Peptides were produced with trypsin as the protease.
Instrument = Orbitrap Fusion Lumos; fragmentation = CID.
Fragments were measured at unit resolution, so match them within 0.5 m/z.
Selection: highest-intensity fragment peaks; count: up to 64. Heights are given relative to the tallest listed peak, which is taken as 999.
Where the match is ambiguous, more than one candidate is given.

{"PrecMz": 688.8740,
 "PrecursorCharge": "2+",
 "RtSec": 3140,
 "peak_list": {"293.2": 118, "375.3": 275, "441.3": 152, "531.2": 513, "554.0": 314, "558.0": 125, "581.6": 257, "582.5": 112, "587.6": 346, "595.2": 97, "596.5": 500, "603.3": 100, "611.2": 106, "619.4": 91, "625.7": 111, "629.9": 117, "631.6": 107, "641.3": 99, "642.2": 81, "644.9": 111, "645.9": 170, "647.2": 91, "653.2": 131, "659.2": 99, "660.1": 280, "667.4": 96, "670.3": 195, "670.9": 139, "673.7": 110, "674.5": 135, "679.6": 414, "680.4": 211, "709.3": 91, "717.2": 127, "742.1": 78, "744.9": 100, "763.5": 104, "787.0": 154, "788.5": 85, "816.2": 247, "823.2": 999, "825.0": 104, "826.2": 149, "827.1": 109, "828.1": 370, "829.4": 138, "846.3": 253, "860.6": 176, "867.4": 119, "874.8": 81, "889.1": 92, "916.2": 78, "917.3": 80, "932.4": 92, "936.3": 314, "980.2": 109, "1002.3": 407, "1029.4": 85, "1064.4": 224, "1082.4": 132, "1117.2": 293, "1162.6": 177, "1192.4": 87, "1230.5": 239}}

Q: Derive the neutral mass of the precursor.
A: 1375.733 Da; that is (m/z − 1.00728) times 2.

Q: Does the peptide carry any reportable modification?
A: None.

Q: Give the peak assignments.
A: y3 = 375.3, b4 = 441.3, y5 = 531.2, b5 = 554.0, y10 2+ = 596.5, y6 = 660.1, p-H2O 2+ = 679.6, b6 = 717.2, y7 = 823.2, b7-H2O = 828.1, b7 = 846.3, y8 = 936.3, b9 = 1002.3, y9 = 1064.4, y10 = 1192.4, b11 = 1230.5

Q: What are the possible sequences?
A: IAQQLYEGVDIK [99%]

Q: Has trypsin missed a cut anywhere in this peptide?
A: None.

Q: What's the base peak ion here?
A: Peak at m/z 823.2, assigned y7: the last 7 residues (YEGVDIK), charge 1+.

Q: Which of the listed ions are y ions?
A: y3, y5, y6, y7, y8, y9 and y10.

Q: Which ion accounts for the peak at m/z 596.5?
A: The peak at m/z 596.5 comes from y10 2+, that is, the last 10 residues (QQLYEGVDIK), charge 2+.